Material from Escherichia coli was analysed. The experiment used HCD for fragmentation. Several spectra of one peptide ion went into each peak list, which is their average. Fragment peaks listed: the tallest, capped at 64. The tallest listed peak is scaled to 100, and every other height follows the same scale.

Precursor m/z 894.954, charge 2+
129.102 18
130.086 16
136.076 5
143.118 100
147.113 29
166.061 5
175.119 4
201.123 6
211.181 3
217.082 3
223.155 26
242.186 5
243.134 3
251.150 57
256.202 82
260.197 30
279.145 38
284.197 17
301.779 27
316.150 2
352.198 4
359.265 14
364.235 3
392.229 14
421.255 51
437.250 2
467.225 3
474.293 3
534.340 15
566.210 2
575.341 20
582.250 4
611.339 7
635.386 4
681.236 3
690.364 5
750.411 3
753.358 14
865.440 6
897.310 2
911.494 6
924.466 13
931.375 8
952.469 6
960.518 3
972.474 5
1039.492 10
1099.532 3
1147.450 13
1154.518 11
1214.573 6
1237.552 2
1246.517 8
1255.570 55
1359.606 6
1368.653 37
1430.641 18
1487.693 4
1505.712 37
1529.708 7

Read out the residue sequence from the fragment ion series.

A neutral mass of 1787.893 Da follows from the precursor at m/z 894.954 with charge 2+.

The y ions, taken from the C-terminus, build up from water plus a proton (19.018):
y1 147.113: +128.095 = K
y2 260.197: +113.084 = L/I
y3 359.265: +99.068 = V
y4 474.293: +115.028 = D
y5 575.341: +101.048 = T
y6 690.364: +115.023 = D
y8 924.466: +234.102 = a mass that would fit A + Y, or F + S, or H + P
y9 1039.492: +115.026 = D
y10 1154.518: +115.026 = D
y11 1255.570: +101.052 = T
y12 1368.653: +113.083 = L/I
y13 1505.712: +137.059 = H
From the last y ion up to MH+: 283.19 = a stretch that the mass alone does not identify

b series from the N-terminal end, starting value H+ (1.007):
b 284.197: +283.190 = a stretch that the mass alone does not identify
b 421.255: +137.058 = H
b 534.340: +113.085 = L/I
b 635.386: +101.046 = T
b 750.411: +115.025 = D
b 865.440: +115.029 = D
b 952.469: +87.029 = S
b 1099.532: +147.063 = F
b 1214.573: +115.041 = D
b 1430.641: +216.068 = a mass that would fit D + T, or E + S
b 1529.708: +99.067 = V
The gap from the last b ion to the whole peptide (MH+, less water) is 241.18, which corresponds to a mass that would fit K + L/I

Putting the steps together: (283.190 Da)HLTDDSFDTDVLK. This is not a full sequence. L = Leu or Ile.

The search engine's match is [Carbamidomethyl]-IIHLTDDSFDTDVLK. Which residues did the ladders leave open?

[Carbamidomethyl]-II weighs 283.190, for the gap of 283.190.
The whole peptide comes to 1787.894 Da, against 1787.893 measured.

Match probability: 98%
What each peak is:
147.113 → y1
260.197 → y2
359.265 → y3
474.293 → y4
575.341 → y5
690.364 → y6
924.466 → y8
1039.492 → y9
1154.518 → y10
1255.570 → y11
1368.653 → y12
1505.712 → y13
753.358 → y13^2
284.197 → b2
421.255 → b3
534.340 → b4
635.386 → b5
750.411 → b6
865.440 → b7
952.469 → b8
1099.532 → b9
1214.573 → b10
1430.641 → b12
1529.708 → b13
129.102 → y1-18
130.086 → y1-17
242.186 → y2-18
1237.552 → y11-18
1487.693 → y13-18
143.118 → a1
256.202 → a2
217.082 → internal TD
223.155 → internal IH-28
251.150 → internal IH
316.150 → internal TDV
352.198 → internal HLT
364.235 → internal IHL
467.225 → internal HLTD